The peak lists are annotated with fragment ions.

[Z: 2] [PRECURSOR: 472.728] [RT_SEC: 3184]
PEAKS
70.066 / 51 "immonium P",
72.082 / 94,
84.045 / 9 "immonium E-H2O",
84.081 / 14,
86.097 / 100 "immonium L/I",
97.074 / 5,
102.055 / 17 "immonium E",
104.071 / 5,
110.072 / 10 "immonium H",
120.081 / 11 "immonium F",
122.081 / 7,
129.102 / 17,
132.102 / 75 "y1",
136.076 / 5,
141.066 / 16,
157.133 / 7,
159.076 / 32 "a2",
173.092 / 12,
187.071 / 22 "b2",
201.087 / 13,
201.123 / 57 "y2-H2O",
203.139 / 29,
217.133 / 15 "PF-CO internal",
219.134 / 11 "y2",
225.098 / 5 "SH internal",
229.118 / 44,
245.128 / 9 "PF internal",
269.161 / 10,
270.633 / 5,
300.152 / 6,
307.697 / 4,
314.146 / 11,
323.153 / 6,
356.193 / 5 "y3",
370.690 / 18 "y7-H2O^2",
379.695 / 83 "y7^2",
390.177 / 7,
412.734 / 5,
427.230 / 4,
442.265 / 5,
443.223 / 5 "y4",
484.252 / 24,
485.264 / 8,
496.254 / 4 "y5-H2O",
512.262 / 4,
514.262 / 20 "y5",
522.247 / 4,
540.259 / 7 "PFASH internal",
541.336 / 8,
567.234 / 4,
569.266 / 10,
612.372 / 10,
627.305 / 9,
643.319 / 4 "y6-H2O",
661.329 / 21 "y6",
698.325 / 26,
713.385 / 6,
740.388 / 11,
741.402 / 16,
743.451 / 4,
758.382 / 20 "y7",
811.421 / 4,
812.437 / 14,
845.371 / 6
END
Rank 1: GEPFASHSL, 99%
Theoretical neutral mass: 943.4399 Da
Protein's organism: Homo sapiens
Precursor neutral mass: 943.441 Da
Order not shown by the fragments: G1-E2

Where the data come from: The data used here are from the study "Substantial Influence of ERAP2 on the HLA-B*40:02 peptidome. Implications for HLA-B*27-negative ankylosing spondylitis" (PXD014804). Species: Homo sapiens. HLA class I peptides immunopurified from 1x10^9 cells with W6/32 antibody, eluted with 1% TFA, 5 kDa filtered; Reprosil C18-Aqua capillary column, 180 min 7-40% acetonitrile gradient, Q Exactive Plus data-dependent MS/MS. Sample conditions: strain: HMy2.C1R transfected with HLA-B*40:02; material: B lymphoblastoid cells; extract: HLA class I-bound peptides (W6/32 immunoaffinity, acid elution). Note that the peptides were measured with no protease digestion. Fragmented using HCD.